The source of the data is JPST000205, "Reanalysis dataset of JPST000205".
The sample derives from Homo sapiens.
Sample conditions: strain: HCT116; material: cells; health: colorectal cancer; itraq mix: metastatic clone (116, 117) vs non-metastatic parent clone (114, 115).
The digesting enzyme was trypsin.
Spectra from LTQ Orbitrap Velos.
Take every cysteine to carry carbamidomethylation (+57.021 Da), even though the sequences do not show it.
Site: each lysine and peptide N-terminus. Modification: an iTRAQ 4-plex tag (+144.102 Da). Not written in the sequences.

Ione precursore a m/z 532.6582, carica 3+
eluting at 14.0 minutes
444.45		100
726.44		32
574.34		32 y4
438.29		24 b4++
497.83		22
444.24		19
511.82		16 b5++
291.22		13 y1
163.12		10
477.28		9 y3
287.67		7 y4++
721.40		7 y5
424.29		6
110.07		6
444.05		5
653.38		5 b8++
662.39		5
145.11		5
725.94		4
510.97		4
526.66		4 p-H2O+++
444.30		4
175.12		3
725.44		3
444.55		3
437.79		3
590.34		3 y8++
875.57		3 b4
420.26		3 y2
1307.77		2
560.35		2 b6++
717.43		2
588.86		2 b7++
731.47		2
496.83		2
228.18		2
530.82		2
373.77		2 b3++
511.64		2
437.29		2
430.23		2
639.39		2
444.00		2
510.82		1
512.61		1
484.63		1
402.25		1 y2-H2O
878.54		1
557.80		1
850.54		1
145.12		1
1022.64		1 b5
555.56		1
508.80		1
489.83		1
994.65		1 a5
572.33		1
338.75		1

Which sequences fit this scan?
KKGEFPGEK (99%)

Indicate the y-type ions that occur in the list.
y1, y2, y3, y4, y5 and y8.